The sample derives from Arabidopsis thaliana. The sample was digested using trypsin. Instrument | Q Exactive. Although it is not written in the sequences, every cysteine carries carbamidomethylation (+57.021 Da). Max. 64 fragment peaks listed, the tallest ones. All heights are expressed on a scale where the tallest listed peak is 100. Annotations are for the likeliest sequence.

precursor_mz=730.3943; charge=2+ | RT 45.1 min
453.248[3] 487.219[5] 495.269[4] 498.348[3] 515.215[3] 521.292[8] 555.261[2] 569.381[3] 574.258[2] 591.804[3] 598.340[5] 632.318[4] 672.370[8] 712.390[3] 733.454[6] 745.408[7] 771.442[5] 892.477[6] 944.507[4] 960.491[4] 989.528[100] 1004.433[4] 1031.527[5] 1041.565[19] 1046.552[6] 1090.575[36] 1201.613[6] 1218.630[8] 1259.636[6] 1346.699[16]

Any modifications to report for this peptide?
None to report.

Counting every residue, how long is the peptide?
12 residues long.

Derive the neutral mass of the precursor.
1458.774 Da, found by subtracting 1.00728 from the m/z and multiplying the difference by 2.

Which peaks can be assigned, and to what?
y4 (598.340); y5 +F (745.408); y6 +F (892.477); y7 +P (989.528); y7²⁺ (495.269); y8 +T (1090.575); y9 +Q (1218.630); y11 +GA (1346.699); y9-NH3 (1201.613); b5-H2O (453.248); PFFY internal (555.261)

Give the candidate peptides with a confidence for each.
IGAQTPFFYIFR, firm